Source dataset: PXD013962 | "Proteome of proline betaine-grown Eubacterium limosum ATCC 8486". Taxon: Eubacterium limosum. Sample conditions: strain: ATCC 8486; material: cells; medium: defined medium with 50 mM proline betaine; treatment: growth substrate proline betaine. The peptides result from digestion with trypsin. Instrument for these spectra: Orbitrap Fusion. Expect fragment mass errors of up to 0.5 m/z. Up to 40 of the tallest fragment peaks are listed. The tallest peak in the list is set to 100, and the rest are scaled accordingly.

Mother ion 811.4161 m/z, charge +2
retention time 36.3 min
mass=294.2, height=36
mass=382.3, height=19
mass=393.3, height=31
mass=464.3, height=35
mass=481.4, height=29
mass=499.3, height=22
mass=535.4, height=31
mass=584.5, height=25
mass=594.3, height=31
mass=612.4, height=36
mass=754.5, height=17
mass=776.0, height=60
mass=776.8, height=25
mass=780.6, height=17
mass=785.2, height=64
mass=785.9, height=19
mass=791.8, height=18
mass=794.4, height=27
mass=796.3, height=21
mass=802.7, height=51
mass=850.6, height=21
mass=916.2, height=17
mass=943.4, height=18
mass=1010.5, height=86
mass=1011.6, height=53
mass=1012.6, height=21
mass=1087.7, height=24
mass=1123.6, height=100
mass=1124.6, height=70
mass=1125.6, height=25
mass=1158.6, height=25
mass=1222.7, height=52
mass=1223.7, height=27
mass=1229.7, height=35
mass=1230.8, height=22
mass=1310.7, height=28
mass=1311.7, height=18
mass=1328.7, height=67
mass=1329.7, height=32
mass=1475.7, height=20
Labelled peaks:
1123.6: y10
1010.5: y9
1124.6: y10 13C
1328.7: b14
1011.6: y9 13C
1222.7: y11
802.7: parent-H2O^2
294.2: y2
612.4: b7
1229.7: b13
464.3: y4
1329.7: b14 13C
393.3: y3
535.4: y5
594.3: b7-H2O
481.4: b6-H2O
1310.7: b14-H2O
1223.7: y11 13C
1158.6: b12
584.5: a7
1087.7: b11
499.3: b6
1230.8: b13 13C
850.6: y8
1475.7: b15
382.3: b5-H2O
1311.7: b14-H2O 13C
754.5: y14^2 or b8-H2O
Call: GGTLAVLC(+57.02)DEAAAVFK
Estimated probability: 99%
Modifications: carbamidomethylation on C8
Elemental formula: C71H116N18O23S
Theoretical neutral mass: 1620.8181 Da
Precursor mass error: -0.3 ppm
Cleavages seen: 9 of 15
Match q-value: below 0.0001